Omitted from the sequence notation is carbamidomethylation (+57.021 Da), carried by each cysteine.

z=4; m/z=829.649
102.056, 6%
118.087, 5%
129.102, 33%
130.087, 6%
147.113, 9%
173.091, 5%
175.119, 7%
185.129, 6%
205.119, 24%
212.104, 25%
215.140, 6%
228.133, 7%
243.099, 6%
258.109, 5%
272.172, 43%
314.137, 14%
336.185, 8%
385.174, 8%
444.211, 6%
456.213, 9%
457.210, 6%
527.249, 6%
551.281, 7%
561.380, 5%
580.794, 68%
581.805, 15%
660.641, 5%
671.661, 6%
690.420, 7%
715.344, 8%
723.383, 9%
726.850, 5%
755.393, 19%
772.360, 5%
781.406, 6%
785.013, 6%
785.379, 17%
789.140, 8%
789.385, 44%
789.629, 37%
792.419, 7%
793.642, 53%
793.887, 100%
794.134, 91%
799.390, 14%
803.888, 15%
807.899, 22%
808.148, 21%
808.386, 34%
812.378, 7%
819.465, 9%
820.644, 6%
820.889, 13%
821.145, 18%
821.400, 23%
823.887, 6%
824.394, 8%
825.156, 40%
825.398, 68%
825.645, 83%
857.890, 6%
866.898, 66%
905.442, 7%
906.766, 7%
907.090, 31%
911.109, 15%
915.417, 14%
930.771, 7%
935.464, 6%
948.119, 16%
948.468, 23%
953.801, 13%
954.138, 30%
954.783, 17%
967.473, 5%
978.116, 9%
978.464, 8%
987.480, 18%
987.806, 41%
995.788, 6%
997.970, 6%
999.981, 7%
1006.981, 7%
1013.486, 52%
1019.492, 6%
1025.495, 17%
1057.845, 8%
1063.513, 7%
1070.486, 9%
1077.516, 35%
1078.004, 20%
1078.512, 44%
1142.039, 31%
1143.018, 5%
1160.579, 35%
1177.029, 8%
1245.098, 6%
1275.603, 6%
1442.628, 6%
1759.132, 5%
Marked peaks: 147.113 -> y1+; 561.380 -> y5+; 690.420 -> y6+; 819.465 -> y7+; 1063.513 -> y9+; 1160.579 -> y10+; 580.794 -> y10++; 1275.603 -> y11+; 823.887 -> y14++; 911.109 -> y23+++; 953.801 -> y24+++; 987.480 -> y25+++; 1025.495 -> y26+++; 1057.845 -> y27+++; 457.210 -> b5+; 1442.628 -> b13+; 1078.512 -> b19++; 129.102 -> y1-H2O+; 130.087 -> y1-NH3+; 825.156 -> precursor-H2O++++; 825.398 -> precursor-NH3++++; 102.056 -> immonium E; 824.394 -> y14++ iso1; 825.645 -> precursor-NH3++++ iso1; 954.138 -> y24+++ iso1; 987.806 -> y25+++ iso1
Peptide call: SGPNTQNEDIEKEVKEEIDPDEEESAKKK, very strong, 99%
PTMs: none
Elemental formula: C137H223N37O58
Intensity explained: 32%
Bond coverage: 14 of 28
From protein: Ribosome biogenesis protein BMS1 homolog (BMS1, Q14692)
Protein's organism: Homo sapiens
Stretches of unproven order: S1-G2, N7-E13, V14-K15, E16-I18, D21-E22, S25-K28

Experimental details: The sample derives from Homo sapiens. Conditions of this sample: strain: HCC1143; material: cells; extract: HLA class I bound peptides (immunoprecipitation); method: Q Exactive. Peptides were fragmented with HCD.